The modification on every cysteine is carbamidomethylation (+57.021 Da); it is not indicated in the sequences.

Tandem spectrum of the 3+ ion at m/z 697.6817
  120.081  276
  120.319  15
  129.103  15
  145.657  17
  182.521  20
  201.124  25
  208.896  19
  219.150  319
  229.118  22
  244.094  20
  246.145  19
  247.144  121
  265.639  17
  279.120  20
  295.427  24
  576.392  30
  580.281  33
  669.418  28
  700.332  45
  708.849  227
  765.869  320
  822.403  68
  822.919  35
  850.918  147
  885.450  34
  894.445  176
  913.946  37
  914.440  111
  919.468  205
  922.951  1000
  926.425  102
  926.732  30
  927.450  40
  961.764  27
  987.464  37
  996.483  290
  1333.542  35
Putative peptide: VFGSGINPERDPEISNGFR [secure, 99%]
Molecular formula: C91H139N27O30
Calculated monoisotopic mass: 2090.0181 Da
Intensity explained: 86%
Backbone bonds with an ion: 9 of 18
From protein: Sestrin-3 (SESN3, P58005)
Residues: 207-225
Species: Homo sapiens
Order taken from the database: G5-I6, P8-D11, E13-I14, S15-R19
Ions assigned: y5 (580.28), y7 (822.40), y8 (919.47), y12^2+ (708.85), y13^2+ (765.87), y15^2+ (850.92), y16^2+ (894.45), y17^2+ (922.95), y18^2+ (996.48), b2 (247.14), y12-NH3^2+ (700.33), y17-H2O^2+ (913.95), y17-NH3^2+ (914.44), y18-H2O^2+ (987.46), a2 (219.15), int. IS (201.12), immonium F (120.08)

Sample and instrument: The sample was sourced from Homo sapiens. Dissociation method: HCD.